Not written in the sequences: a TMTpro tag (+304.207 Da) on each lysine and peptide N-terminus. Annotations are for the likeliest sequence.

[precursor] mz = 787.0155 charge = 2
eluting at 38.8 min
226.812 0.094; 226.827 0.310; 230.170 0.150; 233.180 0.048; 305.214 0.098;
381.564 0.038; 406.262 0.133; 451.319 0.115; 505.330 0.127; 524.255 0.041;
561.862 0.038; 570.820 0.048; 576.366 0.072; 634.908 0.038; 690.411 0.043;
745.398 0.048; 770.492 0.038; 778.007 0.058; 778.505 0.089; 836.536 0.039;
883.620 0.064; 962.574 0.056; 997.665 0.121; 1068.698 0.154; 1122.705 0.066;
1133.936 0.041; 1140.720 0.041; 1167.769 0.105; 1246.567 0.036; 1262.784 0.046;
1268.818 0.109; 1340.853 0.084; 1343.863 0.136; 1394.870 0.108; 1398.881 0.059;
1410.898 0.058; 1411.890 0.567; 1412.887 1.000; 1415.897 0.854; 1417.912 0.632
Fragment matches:
y1 +K	451.319
y2 +K	883.620
y4 +GG	997.665
y5 +A	1068.698
b2 +LS	505.330
b3 +A	576.366
b5 +GG	690.411
b6 +K	1122.705
b6++	561.862
p-H2O++	778.007
p-NH3++	778.505
tag ion	305.214
Proposed sequence: LSAGGKK (probable)
PTMs: only the fixed ones
Precursor mass error: -1.0 ppm
Explained intensity: 17%
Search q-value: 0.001
Protein: Uncharacterized protein (Bd0962, Q6MP98)
Protein positions: 62-68
Taxon: Bdellovibrio bacteriovorus
Precursor neutral mass: 1572.016 Da

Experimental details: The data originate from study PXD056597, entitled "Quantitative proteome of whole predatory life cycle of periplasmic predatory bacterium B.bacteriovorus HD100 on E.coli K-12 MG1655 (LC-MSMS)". Biological source: Bdellovibrio bacteriovorus HD100. Sample conditions: strain: HD100 and K-12 MG1655; material: cell pellet; genotype: wild type; medium: Ca/HEPES buffer. The digesting enzyme was trypsin. Tandem mass spectra were obtained on Orbitrap Fusion Lumos.